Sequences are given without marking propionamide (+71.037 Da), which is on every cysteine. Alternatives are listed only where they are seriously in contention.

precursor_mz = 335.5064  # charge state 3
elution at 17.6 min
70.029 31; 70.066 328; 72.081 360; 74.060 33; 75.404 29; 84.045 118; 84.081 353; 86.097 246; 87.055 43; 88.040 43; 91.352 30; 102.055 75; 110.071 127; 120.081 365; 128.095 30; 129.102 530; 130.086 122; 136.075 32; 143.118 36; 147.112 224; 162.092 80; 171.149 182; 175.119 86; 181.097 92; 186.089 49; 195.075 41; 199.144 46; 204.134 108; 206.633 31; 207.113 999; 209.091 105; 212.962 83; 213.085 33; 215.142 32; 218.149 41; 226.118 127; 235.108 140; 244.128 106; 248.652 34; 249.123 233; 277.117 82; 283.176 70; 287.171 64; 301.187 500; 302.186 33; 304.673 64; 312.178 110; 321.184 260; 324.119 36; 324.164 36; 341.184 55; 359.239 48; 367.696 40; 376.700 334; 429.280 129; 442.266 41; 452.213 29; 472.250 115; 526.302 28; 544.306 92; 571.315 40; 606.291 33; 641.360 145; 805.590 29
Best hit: SFEPDKPGK
Certainty: 99%
Mods: none; Molecular formula: C45H69N11O15; Calculated mass: 1003.4975 Da; Error: -0.1 ppm; Share of listed intensity explained: 69%; Protein match: Paraoxonase (PON1, Q2KIW1); Protein positions: 76-84; Species: Bos taurus; Order not fixed by the main ion series: S1-F2
Assignments: 70.07: immonium P; 74.06: y1++; 84.05: immonium E-H2O; 84.08: immonium K-NH3; 88.04: immonium D; 102.06: immonium E; 120.08: immonium F; 129.10: y1-H2O; 130.09: y1-NH3; 147.11: y1; 204.13: y2; 206.63: y4-NH3++; 207.11: a2; 213.09: internal PD; 215.14: y4++; 235.11: b2; 244.13: internal DK; 249.12: internal FE-CO; 277.12: internal FE; 283.18: y3-H2O; 301.19: y3; 312.18: y6-H2O++; 321.18: y6++; 341.18: internal PDK; 376.70: y7-H2O++; 429.28: y4; 526.30: y5-H2O; 544.31: y5; 641.36: y6

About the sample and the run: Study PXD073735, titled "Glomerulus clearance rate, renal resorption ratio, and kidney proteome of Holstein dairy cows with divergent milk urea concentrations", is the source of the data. Sample organism: Bos taurus. Sample conditions: strain: German Holstein; material: kidney cortex and medulla; medium: total mixed ration, 15% crude protein. Enzyme: trypsin. Data were collected on Q Exactive HF.